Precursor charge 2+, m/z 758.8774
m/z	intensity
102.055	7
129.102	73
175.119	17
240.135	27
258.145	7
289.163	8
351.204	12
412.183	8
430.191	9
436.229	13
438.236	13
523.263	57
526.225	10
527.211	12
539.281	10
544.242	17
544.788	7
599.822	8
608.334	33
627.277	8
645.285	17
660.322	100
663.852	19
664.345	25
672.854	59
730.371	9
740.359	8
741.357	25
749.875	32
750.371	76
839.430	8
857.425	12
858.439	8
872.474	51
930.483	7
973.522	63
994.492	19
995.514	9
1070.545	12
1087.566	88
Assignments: 175.119 y_1 | 289.163 y_2 | 436.229 y_3 | 523.263 y_4 | 660.322 y_5 | 872.474 y_7 | 973.522 y_8 | 1087.566 y_9 | 608.334 y_10++ | 672.854 y_11++ | 730.371 y_12++ | 430.191 b_4 | 544.242 b_5 | 645.285 b_6 | 994.492 b_9 | 1070.545 y_9-NH3 | 599.822 y_10-NH3++ | 663.852 y_11-H2O++ | 664.345 y_11-NH3++ | 412.183 b_4-H2O | 526.225 b_5-H2O | 527.211 b_5-NH3 | 627.277 b_6-H2O | 740.359 b_7-H2O | 839.430 b_8-H2O | 749.875 precursor-H2O++ | 750.371 precursor-NH3++ | 240.135 int(EK-H2O) | 258.145 int(EK) | 102.055 imm. E
Peptide: GDEKNTIVHSFNR [high, 99%]
Mods: none | Precursor mass error: -1.8 ppm | Cleavages seen: 11 of 12 | Protein's organism: Cellulophaga lytica | Precursor neutral mass: 1515.740 Da | Order taken from the database: I7-V8

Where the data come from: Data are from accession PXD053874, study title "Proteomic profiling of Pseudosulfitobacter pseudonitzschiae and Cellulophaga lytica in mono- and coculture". The study covers Cellulophaga lytica and Pseudosulfitobacter pseudonitzschiae. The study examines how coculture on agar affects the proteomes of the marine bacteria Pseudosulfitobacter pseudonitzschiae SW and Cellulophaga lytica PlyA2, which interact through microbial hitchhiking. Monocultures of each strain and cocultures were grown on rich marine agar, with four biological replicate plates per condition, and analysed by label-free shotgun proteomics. The peptides come from proteins digested with trypsin. Tandem mass spectra were obtained on Orbitrap Exploris 480 by means of HCD fragmentation.